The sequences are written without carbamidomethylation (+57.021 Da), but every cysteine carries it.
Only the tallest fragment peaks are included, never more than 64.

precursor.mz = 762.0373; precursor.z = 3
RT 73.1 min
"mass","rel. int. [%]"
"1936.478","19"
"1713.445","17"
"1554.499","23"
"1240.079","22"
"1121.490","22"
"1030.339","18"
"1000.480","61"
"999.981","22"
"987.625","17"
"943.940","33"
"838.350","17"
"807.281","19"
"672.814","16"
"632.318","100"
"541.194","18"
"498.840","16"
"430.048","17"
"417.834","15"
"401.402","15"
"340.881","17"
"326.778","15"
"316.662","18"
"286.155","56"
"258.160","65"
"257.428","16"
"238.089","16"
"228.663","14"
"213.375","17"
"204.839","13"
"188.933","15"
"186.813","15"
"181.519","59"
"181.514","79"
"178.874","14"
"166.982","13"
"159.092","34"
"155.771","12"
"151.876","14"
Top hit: WVILENSHLAGDWMPSLCR
Conf.: weak
Neutral mass: 2283.090 Da
Explained peaks:
632.318 → y5
316.662 → y5²⁺
1121.490 → y9
999.981 → y17²⁺
286.155 → b2
258.160 → a2
159.092 → imm W

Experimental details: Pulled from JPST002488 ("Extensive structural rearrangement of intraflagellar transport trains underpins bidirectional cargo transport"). The sample was obtained from Chlamydomonas reinhardtii. Experimental condition: strain: CC-4422 (dhc1b-3, mt+); genotype: dhc1b-3 temperature-sensitive dynein-2 heavy chain mutant; material: cilia; treatment: 34 °C for 10 hours, in situ DSSO cross-linking; medium: Tris-acetate-phosphate (TAP); extract: DSSO cross-linked peptides, size exclusion chromatography fraction; fraction: SEC C4. The protease here was trypsin. Data were collected on Orbitrap Eclipse.